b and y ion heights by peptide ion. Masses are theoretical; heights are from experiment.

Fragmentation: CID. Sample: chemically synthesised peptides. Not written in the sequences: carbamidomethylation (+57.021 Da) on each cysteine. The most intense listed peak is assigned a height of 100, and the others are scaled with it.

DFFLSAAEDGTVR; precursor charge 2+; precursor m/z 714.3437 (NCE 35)
(263.103,9) = b2
(274.187,6) = y2
(374.185,1) = y7++
(375.235,8) = y3
(409.704,1) = y8++
(410.171,40) = b3
(432.257,17) = y4
(453.220,1) = y9++
(509.762,1) = y10++
(523.255,27) = b4
(547.283,30) = y5
(583.296,29) = y11++
(610.287,24) = b5
(656.830,2) = y12++
(676.326,54) = y6
(681.324,31) = b6
(747.363,81) = y7
(752.361,31) = b7
(818.400,51) = y8
(881.404,20) = b8
(905.432,100) = y9
(996.431,11) = b9
(1018.516,29) = y10
(1053.452,8) = b10
(1154.500,8) = b11
(1165.585,7) = y11
(1253.568,5) = b12
(1312.653,1) = y12

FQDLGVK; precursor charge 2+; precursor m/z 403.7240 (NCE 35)
(147.113,3) = y1
(246.181,1) = y2
(276.134,37) = b2
(303.203,6) = y3
(330.190,1) = y6++
(391.161,10) = b3
(416.287,14) = y4
(504.245,2) = b4
(531.314,100) = y5
(561.267,1) = b5
(659.372,20) = y6
(660.335,8) = b6

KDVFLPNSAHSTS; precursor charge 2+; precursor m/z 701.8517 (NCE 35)
(207.098,1) = y2
(244.129,5) = b2
(294.130,1) = y3
(343.198,6) = b3
(352.154,1) = y7++
(400.680,1) = y8++
(407.727,1) = b7++
(431.188,7) = y4
(451.243,1) = b8++
(457.222,1) = y9++
(490.266,9) = b4
(502.226,2) = y5
(555.291,27) = b10++
(580.291,1) = y11++
(589.258,7) = y6
(598.807,19) = b11++
(603.350,76) = b5
(637.804,1) = y12++
(649.330,21) = b12++
(800.353,100) = y8
(814.446,3) = b7
(901.478,2) = b8
(913.437,18) = y9
(972.515,14) = b9
(1060.506,11) = y10
(1109.574,7) = b10
(1159.574,5) = y11
(1196.606,1) = b11
(1274.601,9) = y12
(1297.654,1) = b12

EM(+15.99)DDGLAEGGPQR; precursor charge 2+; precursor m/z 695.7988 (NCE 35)
(277.085,2) = b2
(303.178,1) = y2
(322.162,1) = y6++
(357.680,1) = y7++
(392.112,1) = b3
(400.230,17) = y3
(414.222,1) = y8++
(457.252,25) = y4
(500.246,1) = y10++
(507.139,2) = b4
(514.273,100) = y5
(557.760,2) = y11++
(564.161,1) = b5
(631.278,17) = y12++
(643.316,69) = y6
(677.245,25) = b6
(714.353,90) = y7
(748.282,7) = b7
(827.437,8) = y8
(877.324,14) = b8
(884.458,19) = y9
(934.346,27) = b9
(991.367,2) = b10
(999.485,6) = y10
(1088.420,1) = b11
(1114.512,11) = y11
(1216.479,4) = b12
(1261.548,1) = y12

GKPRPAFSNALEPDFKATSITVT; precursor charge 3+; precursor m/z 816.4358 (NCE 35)
(283.176,1) = b3
(304.187,1) = b6++
(320.182,3) = y3
(421.238,1) = b8++
(433.266,2) = y4
(439.278,1) = b4
(478.259,1) = b9++
(484.277,1) = y9++
(513.778,7) = b10++
(520.298,7) = y5
(536.330,1) = b5
(541.790,1) = y10++
(570.320,25) = b11++
(590.316,9) = y11++
(607.367,2) = b6
(621.345,2) = y6
(634.841,100) = b12++
(683.367,6) = b13++
(692.383,5) = y7
(711.380,4) = y13++
(740.881,7) = b14++
(746.898,4) = y14++
(754.436,13) = b7
(803.920,5) = y15++
(820.477,1) = y8
(841.468,2) = b8
(847.436,2) = y16++
(878.462,5) = b16++
(913.981,3) = b17++
(920.970,2) = y17++
(955.511,4) = b9
(956.489,4) = y18++
(964.505,15) = b18++
(967.546,3) = y9
(1008.021,5) = b19++
(1026.548,3) = b10
(1064.563,51) = b20++
(1082.573,4) = y10
(1115.087,46) = b21++
(1131.592,10) = y21++
(1139.632,3) = b11
(1164.621,12) = b22++
(1179.626,21) = y11
(1195.639,1) = y22++
(1268.675,9) = b12
(1308.668,4) = y12
(1365.727,1) = b13
(1421.752,1) = y13
(1480.754,1) = b14
(1840.933,1) = y17

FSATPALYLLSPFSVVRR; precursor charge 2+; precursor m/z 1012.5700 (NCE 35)
(306.145,1) = b3
(331.220,3) = y2
(407.193,7) = b4
(430.288,3) = y3
(504.245,2) = b5
(529.357,8) = y4
(575.282,5) = b6
(587.359,9) = y10++
(616.389,8) = y5
(668.890,27) = y11++
(688.366,10) = b7
(725.432,29) = y12++
(760.951,11) = y13++
(763.457,6) = y6
(809.477,100) = y14++
(851.430,25) = b8
(860.001,32) = y15++
(860.510,62) = y7
(895.520,58) = y16++
(925.514,7) = b17++
(939.036,23) = y17++
(947.542,62) = y8
(964.514,22) = b9
(1060.626,30) = y9
(1077.598,10) = b10
(1164.630,6) = b11
(1173.710,26) = y10
(1261.683,4) = b12
(1336.774,28) = y11
(1408.751,4) = b13
(1449.858,9) = y12
(1495.783,2) = b14
(1520.895,5) = y13
(1594.852,2) = b15
(1617.948,21) = y14
(1693.920,1) = b16
(1718.995,1) = y15
(1790.032,1) = y16
(1850.021,75) = b17

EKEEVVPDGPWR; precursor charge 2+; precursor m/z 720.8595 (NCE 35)
(258.145,5) = b2
(361.198,1) = y2
(364.180,1) = y6++
(387.187,5) = b3
(406.213,1) = b7++
(458.251,1) = y3
(463.248,1) = y8++
(492.238,1) = b9++
(515.273,98) = y4
(516.230,23) = b4
(592.291,1) = y10++
(615.298,10) = b5
(630.299,4) = y5
(656.338,15) = y11++
(714.367,11) = b6
(727.352,100) = y6
(811.420,1) = b7
(826.421,52) = y7
(925.489,18) = y8
(926.447,45) = b8
(983.468,1) = b9
(1054.532,16) = y9
(1080.521,1) = b10
(1183.574,23) = y10
(1266.600,1) = b11
(1311.669,1) = y11

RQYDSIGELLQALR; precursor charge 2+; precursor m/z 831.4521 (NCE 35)
(285.167,1) = b2
(288.203,1) = y2
(359.240,1) = y3
(410.701,1) = b7++
(448.230,3) = b3
(450.269,1) = y8++
(475.222,1) = b8++
(487.299,2) = y4
(506.811,1) = y9++
(531.764,2) = b9++
(550.327,1) = y10++
(563.257,73) = b4
(588.306,1) = b10++
(600.383,2) = y5
(650.289,3) = b5
(652.336,1) = b11++
(687.854,2) = b12++
(689.372,1) = y12++
(713.467,17) = y6
(744.396,1) = b13++
(753.402,1) = y13++
(763.373,4) = b6
(820.395,2) = b7
(842.509,1) = y7
(899.531,7) = y8
(949.437,17) = b8
(1012.615,4) = y9
(1062.521,8) = b9
(1099.647,100) = y10
(1175.605,7) = b10
(1214.674,5) = y11
(1303.664,5) = b11
(1374.701,4) = b12
(1377.737,6) = y12
(1487.785,9) = b13
(1505.796,8) = y13